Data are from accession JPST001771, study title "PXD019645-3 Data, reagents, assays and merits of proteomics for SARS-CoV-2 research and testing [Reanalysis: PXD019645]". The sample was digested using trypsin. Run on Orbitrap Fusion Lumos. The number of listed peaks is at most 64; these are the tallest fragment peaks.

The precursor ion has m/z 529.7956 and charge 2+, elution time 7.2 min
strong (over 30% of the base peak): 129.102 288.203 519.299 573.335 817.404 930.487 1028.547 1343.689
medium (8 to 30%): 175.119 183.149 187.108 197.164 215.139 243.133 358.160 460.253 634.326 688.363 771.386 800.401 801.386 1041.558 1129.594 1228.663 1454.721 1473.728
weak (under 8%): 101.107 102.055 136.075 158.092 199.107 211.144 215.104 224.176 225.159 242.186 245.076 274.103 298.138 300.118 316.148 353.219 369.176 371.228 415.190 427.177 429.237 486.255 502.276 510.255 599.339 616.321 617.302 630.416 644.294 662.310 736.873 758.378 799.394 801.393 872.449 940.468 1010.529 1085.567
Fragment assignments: y1 = 175.119, y2 = 288.203, y4 = 460.253, y5 = 573.335, y6 = 688.363, y7 = 817.404, y8 = 930.487, b2 = 242.186, b3 = 371.228, b4 = 486.255, b5 = 599.339, b7 = 771.386, y1-NH3 = 158.092, y7-H2O = 799.394, b2-H2O = 224.176, b2-NH3 = 225.159, b3-H2O = 353.219, a1 = 101.107, LE-CO internal = 215.139, LE internal = 243.133, ED internal = 245.076, LED internal = 358.160, imm(E) = 102.055
Likeliest peptide: KLEDLGDLR
Probability correct: 99%
Elemental formula: C45H79N13O16; Precursor error: -0.1 ppm; Bond coverage: 7 of 8; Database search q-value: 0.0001; Observed mass: 1057.577 Da; Order not fixed by the main ion series: G6-D7